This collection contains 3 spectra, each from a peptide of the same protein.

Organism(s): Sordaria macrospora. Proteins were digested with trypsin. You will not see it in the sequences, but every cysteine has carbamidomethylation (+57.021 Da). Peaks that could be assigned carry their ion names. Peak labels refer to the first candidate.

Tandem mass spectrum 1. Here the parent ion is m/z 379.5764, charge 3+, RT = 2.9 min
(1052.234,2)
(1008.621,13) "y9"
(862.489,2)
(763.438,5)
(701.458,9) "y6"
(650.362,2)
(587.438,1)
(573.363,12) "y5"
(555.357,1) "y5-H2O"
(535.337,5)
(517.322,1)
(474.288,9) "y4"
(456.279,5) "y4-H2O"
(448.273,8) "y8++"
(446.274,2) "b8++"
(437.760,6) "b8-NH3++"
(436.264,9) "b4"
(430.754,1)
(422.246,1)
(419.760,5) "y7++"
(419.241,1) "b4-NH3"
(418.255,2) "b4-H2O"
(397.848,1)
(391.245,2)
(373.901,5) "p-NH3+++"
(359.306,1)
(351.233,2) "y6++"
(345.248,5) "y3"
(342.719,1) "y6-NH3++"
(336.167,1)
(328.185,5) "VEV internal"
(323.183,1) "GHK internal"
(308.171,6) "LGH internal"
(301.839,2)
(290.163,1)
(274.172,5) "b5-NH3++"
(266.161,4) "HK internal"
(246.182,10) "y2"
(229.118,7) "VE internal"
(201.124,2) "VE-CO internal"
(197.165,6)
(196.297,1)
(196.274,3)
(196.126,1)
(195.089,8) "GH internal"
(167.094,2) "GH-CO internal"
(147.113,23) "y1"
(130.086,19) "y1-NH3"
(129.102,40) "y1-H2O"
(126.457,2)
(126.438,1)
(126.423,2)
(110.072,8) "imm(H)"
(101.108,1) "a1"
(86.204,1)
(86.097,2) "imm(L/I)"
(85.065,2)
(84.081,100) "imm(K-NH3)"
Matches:
1. KLGHKVEVVK, probability 0.99

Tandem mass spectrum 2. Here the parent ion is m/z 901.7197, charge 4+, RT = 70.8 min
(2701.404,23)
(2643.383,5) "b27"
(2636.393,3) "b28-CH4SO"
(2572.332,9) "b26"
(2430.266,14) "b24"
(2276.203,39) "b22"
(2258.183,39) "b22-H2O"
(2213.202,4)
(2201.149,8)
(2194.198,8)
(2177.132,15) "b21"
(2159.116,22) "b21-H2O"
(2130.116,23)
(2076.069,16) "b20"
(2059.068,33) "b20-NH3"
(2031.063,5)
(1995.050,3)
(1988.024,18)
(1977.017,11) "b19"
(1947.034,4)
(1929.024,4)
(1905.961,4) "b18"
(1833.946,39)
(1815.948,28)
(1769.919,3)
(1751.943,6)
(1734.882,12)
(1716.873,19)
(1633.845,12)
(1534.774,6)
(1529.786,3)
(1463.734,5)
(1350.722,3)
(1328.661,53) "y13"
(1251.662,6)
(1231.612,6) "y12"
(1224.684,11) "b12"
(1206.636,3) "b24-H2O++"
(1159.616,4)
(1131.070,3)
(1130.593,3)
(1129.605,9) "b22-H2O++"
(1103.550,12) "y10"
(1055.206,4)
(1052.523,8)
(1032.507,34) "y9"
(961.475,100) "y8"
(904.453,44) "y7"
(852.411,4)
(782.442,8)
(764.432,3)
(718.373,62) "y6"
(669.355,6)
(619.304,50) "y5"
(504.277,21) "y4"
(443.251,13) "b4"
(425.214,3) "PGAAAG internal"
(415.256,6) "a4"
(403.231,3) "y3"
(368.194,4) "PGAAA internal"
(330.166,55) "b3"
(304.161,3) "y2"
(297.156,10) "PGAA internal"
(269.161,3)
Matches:
1. SLEIPEGTVGKIPM[Oxidation]NSVHAVTVPGAAAGWVDTVER, probability 0.99

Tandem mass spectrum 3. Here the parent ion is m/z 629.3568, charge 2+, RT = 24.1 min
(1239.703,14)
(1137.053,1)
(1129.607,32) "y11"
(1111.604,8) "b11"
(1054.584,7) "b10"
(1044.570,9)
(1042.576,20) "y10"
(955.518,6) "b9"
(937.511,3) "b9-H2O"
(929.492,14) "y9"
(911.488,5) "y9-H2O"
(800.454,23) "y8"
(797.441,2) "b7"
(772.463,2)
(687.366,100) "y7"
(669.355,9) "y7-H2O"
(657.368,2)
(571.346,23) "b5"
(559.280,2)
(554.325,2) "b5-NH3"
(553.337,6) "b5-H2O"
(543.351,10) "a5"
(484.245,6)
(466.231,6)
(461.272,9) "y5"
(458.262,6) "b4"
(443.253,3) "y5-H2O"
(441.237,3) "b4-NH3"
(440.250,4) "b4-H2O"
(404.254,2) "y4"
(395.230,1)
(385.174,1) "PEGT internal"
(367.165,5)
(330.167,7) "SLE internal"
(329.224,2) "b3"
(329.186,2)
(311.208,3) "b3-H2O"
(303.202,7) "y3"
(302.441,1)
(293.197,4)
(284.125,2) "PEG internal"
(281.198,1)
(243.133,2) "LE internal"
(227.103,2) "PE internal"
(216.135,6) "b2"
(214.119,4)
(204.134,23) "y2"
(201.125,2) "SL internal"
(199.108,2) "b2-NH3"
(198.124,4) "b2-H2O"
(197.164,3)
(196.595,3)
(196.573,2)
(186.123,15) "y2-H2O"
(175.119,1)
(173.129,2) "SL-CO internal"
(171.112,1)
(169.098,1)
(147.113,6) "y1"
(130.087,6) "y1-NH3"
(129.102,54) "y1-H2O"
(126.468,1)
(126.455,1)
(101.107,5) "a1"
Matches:
1. KSLEIPEGTVGK, probability 0.99

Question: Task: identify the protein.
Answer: Lincomycin-condensing protein lmbA (SMACR_04456, A0A8S8ZUP2).

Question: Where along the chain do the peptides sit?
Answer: KSLEIPEGTVGK (111-122), SLEIPEGTVGKIPMNSVHAVTVPGAAAGWVDTVER (112-146), KLGHKVEVVK (554-563).

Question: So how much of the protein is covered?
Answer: A total of 46 of 603 residues (8%).